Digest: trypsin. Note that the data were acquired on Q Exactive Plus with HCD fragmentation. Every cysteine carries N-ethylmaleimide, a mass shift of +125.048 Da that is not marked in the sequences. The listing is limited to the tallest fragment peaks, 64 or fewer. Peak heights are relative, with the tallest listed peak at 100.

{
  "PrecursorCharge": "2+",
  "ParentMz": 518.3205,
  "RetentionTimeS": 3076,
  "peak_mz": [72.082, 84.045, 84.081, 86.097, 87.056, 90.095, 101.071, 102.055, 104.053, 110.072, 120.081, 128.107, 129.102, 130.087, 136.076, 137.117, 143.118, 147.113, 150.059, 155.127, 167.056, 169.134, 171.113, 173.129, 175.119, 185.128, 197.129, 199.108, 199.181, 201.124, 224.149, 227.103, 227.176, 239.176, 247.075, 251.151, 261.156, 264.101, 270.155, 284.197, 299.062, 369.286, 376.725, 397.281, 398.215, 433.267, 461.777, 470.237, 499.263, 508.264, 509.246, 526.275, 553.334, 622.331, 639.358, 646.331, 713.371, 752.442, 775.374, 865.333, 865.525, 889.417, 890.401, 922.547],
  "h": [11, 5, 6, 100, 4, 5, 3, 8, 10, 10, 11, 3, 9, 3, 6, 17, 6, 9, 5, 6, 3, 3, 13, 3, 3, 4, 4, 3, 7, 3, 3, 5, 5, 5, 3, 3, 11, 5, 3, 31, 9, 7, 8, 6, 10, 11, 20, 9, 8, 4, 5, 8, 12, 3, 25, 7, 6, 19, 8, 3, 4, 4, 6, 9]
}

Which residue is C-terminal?
Lysine, K.

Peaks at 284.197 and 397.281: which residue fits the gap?
Gap 113.084: leucine or isoleucine (L/I), residue mass 113.084.

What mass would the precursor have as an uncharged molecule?
1034.626 Da, i.e. (m/z − 1.00728) × 2.

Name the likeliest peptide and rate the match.
LGLLLQHNK
Posterior probability: 0.99

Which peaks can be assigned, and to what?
[(84.05, "imm Q-NH3"), (84.08, "imm K-NH3"), (86.10, "imm L/I"), (87.06, "imm N"), (101.07, "imm Q"), (110.07, "imm H"), (129.10, "y1-H2O"), (130.09, "y1-NH3"), (143.12, "a2"), (147.11, "y1"), (171.11, "b2"), (199.18, "internal LL-CO"), (227.18, "internal LL"), (261.16, "y2"), (284.20, "b3"), (369.29, "a4"), (376.73, "y6^2+"), (397.28, "b4"), (398.22, "y3"), (433.27, "y7^2+"), (461.78, "y8^2+"), (508.26, "y4-H2O"), (509.25, "y4-NH3"), (526.28, "y4"), (622.33, "y5-NH3"), (639.36, "y5"), (752.44, "y6"), (865.53, "y7"), (922.55, "y8")]

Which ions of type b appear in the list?
b2, b3 and b4.

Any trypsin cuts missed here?
Missed sites: 0.

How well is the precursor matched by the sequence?
The m/z should be 518.3191 in theory, so the error is +2.7 ppm.